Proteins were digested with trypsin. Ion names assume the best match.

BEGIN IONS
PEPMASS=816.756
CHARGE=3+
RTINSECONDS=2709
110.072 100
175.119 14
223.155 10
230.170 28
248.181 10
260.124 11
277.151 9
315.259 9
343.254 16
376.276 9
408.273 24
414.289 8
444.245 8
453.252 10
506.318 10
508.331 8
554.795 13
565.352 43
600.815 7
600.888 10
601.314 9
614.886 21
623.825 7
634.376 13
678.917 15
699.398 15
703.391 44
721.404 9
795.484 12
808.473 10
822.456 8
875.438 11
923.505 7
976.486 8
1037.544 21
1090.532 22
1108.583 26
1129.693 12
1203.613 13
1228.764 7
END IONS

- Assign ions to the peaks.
  y1 = 175.119 | y7 = 703.391 | y9 = 875.438 | y10 = 976.486 | y11 = 1090.532 | y12 = 1203.613 | b1 = 343.254 | b2 = 506.318 | b3 = 634.376 | b4 = 721.404 | b5 = 822.456 | b6 = 923.505 | b7 = 1037.544 | b8 = 1108.583 | a1 = 315.259 | imm H = 110.072 | tag ion = 230.170

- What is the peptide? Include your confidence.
  [TMT6plex]-IYQSTTNAHINTGDGVGMAIR 0.99

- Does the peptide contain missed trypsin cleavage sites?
  None were missed.

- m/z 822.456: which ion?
  m/z 822.456 is labelled b5, which refers to the first 5 residues (IYQST), charge 1+.